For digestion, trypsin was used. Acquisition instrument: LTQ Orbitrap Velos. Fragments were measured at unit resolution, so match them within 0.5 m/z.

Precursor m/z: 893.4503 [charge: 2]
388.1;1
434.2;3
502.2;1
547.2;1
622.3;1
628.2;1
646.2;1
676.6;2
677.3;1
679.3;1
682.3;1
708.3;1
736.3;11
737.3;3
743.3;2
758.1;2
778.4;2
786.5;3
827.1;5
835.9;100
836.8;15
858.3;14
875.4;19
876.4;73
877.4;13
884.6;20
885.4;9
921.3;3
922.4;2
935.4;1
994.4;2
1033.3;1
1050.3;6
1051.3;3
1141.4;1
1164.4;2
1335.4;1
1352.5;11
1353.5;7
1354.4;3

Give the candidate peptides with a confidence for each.
- DVGR[Label:13C(6)]PNFEEGGPTSVGR[Label:13C(6)] - 99%

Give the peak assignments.
m/z 434.2: b4
m/z 736.3: y8
m/z 737.3: y8 isotope
m/z 786.5: y15 2+
m/z 835.9: y16 2+
m/z 884.6: parent-H2O 2+
m/z 921.3: b8
m/z 922.4: b8 isotope
m/z 1050.3: b9
m/z 1051.3: b9 isotope
m/z 1164.4: b11
m/z 1352.5: y13
m/z 1353.5: y13 isotope

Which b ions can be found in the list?
b4, b8, b9 and b11.

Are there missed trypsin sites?
No missed cleavages.

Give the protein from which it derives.
GRB10-interacting GYF protein 2 (GIGYF2, Q6Y7W6), residues 176 to 192.

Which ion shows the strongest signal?
The identity of the m/z 835.9 peak is y16 2+: the last 16 residues (VGRPNFEEGGPTSVGR), charge 2+.